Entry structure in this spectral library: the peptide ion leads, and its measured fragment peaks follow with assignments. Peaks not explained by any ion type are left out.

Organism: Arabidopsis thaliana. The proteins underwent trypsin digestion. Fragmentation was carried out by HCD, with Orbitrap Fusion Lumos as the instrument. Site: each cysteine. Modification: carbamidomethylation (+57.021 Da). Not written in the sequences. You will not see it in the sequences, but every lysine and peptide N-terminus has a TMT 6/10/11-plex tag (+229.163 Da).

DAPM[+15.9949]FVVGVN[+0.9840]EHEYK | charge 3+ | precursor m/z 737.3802
  110.071, 429 [imm H]
  120.081, 439 [imm F]
  136.076, 55 [imm Y]
  230.170, 799 [whole tag]
  249.098, 121 [int EH-H2O]
  267.109, 231 [int EH]
  272.124, 92 [int GVN[+0.9840]]
  317.203, 115 [a1]
  345.197, 229 [b1]
  376.276, 685 [y1]
  382.136, 76 [int N[+0.9840]EH]
  403.225, 474 [y4^2]
  416.235, 329 [b2]
  467.746, 129 [y5^2]
  525.260, 134 [y6^2]
  539.341, 1000 [y2]
  596.325, 221 [b4-CH4SO]
  603.305, 306 [y8^2]
  652.842, 143 [y9^2]
  660.324, 564 [b4]
  668.383, 996 [y3]
  716.049, 847 [precursor-CH4SO^3]
  743.395, 505 [b5-CH4SO]
  805.440, 354 [y4]
  807.393, 478 [b5]
  842.462, 587 [b6-CH4SO]
  906.464, 170 [b6]
  916.482, 141 [y5-H2O]
  934.483, 274 [y5]
  941.530, 154 [b7-CH4SO]
  998.551, 219 [b8-CH4SO]
  1005.532, 137 [b7]
  1049.510, 508 [y6]
  1062.551, 124 [b8]
  1148.574, 96 [y7]
  1205.600, 457 [y8]
  1212.647, 168 [b10-CH4SO]
  1304.672, 190 [y9]
  1341.693, 225 [b11-CH4SO]
ID confidence: 0.98

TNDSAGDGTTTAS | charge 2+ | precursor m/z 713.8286
  145.098, 140 [int TA-CO]
  159.077, 192 [y2-H2O]
  173.056, 59 [int GD]
  173.092, 171 [int TA]
  175.108, 63 [int TT-CO]
  177.087, 99 [y2]
  185.092, 411 [int TT-H2O]
  203.103, 53 [int TT]
  230.078, 78 [int ND]
  230.171, 133 [whole tag]
  244.093, 84 [int AGD]
  260.125, 147 [y3-H2O]
  301.115, 53 [int AGDG]
  331.219, 47 [b1]
  445.262, 66 [b2]
  543.259, 45 [b3-NH3]
  560.289, 688 [b3]
  629.310, 214 [b4-H2O]
  647.321, 538 [b4]
  690.363, 85 [a5]
  700.348, 119 [b5-H2O]
  718.358, 722 [b5]
  757.371, 54 [b6-H2O]
  775.380, 329 [b6]
  890.406, 1000 [b7]
  929.419, 49 [b8-H2O]
  947.428, 723 [b8]
  1020.480, 128 [a9]
  1030.464, 236 [b9-H2O]
  1048.476, 291 [b9]
  1121.531, 45 [a10]
  1131.510, 112 [b10-H2O]
  1149.523, 48 [b10]
ID confidence: 0.99

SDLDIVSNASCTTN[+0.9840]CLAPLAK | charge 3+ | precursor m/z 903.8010
  133.043, 31 [imm C(cam)]
  183.149, 45 [int PL-CO]
  202.082, 31 [int SN]
  211.144, 30 [int PL]
  230.060, 17 [int SC-H2O]
  230.170, 129 [whole tag]
  248.070, 49 [int SC]
  255.109, 14 [int SNA-H2O]
  262.086, 15 [int CT]
  273.120, 19 [int SNA]
  276.065, 33 [int N[+0.9840]C]
  282.181, 18 [int LAP]
  317.203, 19 [b1]
  329.229, 74 [y4^2]
  349.118, 14 [int SCT]
  376.276, 222 [y1]
  377.113, 24 [int TN[+0.9840]C]
  389.149, 23 [int N[+0.9840]CL]
  432.230, 65 [b2]
  447.313, 252 [y2]
  545.315, 27 [b3]
  560.398, 96 [y3]
  639.440, 17 [y4-H2O]
  657.450, 1000 [y4]
  660.341, 414 [b4]
  728.487, 287 [y5]
  745.428, 28 [a5]
  773.425, 399 [b5]
  841.572, 130 [y6]
  844.498, 24 [a6]
  872.493, 346 [b6]
  931.533, 13 [a7]
  941.513, 69 [b7-H2O]
  959.525, 101 [b7]
  1001.601, 48 [y7]
  1045.570, 14 [a8]
  1055.557, 48 [b8-H2O]
  1056.544, 15 [b8-NH3]
  1073.566, 124 [b8]
  1116.625, 111 [y8]
  1144.603, 125 [b9]
  1203.648, 13 [a10]
  1213.624, 33 [b10-H2O]
  1214.615, 42 [b10-NH3]
  1217.675, 36 [y9]
  1231.635, 88 [b10]
  1318.723, 23 [y10]
  1363.673, 26 [a11]
  1373.662, 18 [b11-H2O]
  1391.662, 32 [b11]
  1475.695, 16 [b12-NH3]
  1565.793, 15 [y12]
ID confidence: 0.99